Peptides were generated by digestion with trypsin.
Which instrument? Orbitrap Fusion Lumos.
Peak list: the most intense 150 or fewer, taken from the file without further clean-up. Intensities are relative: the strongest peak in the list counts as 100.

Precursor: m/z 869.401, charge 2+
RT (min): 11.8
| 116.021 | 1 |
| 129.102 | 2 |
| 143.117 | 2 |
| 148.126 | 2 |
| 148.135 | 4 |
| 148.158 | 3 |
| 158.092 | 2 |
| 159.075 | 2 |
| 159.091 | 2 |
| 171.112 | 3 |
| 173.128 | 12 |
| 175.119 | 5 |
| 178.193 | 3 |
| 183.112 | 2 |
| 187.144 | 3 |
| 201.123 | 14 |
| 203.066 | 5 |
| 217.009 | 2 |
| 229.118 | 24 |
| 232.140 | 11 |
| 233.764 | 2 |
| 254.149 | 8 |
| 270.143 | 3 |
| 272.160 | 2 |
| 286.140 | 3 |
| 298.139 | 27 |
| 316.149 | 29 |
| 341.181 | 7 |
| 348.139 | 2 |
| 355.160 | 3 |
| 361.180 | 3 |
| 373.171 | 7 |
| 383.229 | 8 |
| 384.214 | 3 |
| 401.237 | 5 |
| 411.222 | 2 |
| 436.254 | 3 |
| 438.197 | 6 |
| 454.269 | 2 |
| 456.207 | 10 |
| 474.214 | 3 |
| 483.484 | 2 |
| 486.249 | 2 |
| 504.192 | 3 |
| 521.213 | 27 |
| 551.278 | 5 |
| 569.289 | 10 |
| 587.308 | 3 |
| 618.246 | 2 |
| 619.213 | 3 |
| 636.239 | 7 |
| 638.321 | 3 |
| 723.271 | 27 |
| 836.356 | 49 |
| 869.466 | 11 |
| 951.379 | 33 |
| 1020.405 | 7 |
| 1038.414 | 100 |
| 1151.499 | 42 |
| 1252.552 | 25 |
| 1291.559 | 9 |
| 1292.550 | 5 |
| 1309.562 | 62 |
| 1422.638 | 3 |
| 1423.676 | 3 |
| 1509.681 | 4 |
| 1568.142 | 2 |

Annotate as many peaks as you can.
* 175.119 = y1 +R
* 232.140 = y2 +G
* 361.180 = y3 +E
* 521.213 = y4 +C[Carbamidomethyl]
* 636.239 = y5 +D
* 723.271 = y6 +S
* 836.356 = y7 +L
* 951.379 = y8 +D
* 1038.414 = y9 +S
* 1151.499 = y10 +L
* 1252.552 = y11 +T
* 1309.562 = y12 +G
* 1422.638 = y13 +L
* 1509.681 = y14 +S
* 229.118 = b2 +ID
* 316.149 = b3 +S
* 587.308 = b6 +LGT
* 158.092 = y1-NH3
* 619.213 = y5-NH3
* 1020.405 = y9-H2O
* 1291.559 = y12-H2O
* 298.139 = b3-H2O
* 411.222 = b4-H2O
* 569.289 = b6-H2O
* 201.123 = a2
* 143.117 = LG-CO internal
* 159.075 = GT internal
* 171.112 = LG internal
* 203.066 = DS internal
* 254.149 = LGT-H2O internal
* 272.160 = LGT internal
* 373.171 = DSLG internal

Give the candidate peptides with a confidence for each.
IDSLGTLSDLSDC[Carbamidomethyl]EGR (confidence 99%)